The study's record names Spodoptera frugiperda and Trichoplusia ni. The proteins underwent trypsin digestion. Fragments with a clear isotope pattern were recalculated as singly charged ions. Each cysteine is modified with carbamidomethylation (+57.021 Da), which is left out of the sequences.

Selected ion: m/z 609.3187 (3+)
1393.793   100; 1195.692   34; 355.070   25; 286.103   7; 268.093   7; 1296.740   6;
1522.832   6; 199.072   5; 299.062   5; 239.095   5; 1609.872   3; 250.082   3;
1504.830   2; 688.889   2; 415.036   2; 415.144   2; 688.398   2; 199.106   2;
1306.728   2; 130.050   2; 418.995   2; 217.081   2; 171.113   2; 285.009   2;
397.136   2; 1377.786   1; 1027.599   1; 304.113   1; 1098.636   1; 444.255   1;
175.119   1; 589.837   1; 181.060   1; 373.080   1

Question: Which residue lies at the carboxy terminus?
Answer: The residue is arginine (R).

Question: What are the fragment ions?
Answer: y1 +R at 175.12, y4 +PAT at 444.26, y10 at 1027.60, y11 +A at 1098.64, y12 +P at 1195.69, y13 +T at 1296.74, y14 +P at 1393.79, y15 +E at 1522.83, y16 +S at 1609.87, b1 +[Acetyl]-S at 130.05, b2 +S at 217.08, b3 +S at 304.11, y12-NH3(2+) at 589.84, y14-H2O(2+) at 688.40, y14-NH3(2+) at 688.89, y15-H2O at 1504.83, b2-H2O at 199.07, b3-H2O at 286.10, b4-H2O at 415.14, internal AV at 171.11, internal PT at 199.11

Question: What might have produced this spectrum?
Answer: [Acetyl]-SSSEPTPAAAVSVRPATR, firm

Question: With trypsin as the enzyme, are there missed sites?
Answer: Zero.

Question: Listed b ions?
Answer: b1, b2 and b3.

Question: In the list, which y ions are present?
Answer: y1, y4, y10, y11, y12, y13, y14, y15 and y16.